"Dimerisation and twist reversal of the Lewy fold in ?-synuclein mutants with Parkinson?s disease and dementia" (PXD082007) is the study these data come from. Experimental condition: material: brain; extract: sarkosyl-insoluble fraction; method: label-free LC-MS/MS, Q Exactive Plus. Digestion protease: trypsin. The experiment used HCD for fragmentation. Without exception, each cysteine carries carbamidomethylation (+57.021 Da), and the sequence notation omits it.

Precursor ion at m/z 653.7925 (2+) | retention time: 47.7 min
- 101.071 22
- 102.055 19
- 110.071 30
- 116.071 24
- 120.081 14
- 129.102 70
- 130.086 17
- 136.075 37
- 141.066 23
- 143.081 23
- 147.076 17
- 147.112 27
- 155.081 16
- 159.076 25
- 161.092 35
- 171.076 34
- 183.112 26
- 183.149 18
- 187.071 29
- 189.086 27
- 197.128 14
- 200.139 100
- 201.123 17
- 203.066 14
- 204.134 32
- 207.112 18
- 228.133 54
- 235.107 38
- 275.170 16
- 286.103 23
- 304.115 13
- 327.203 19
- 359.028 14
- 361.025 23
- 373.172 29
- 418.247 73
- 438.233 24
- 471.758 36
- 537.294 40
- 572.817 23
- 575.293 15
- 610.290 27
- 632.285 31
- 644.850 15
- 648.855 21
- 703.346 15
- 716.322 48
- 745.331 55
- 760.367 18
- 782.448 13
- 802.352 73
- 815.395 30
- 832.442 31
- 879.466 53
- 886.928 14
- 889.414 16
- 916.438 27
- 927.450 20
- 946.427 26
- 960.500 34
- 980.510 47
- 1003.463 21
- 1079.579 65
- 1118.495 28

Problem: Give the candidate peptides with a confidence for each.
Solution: TSDSTVYDYAGK (99%)

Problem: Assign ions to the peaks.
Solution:
147.11	y1
204.13	y2
275.17	y3
438.23	y4
716.32	y6
815.40	y7
916.44	y8
1003.46	y9
1118.50	y10
189.09	b2
304.12	b3
129.10	y1-H2O
130.09	y1-NH3
171.08	b2-H2O
286.10	b3-H2O
161.09	a2
136.08	Y immonium

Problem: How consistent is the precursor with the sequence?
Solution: We calculate m/z 653.7935, so the error is -1.6 ppm.

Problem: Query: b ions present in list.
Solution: b2 and b3.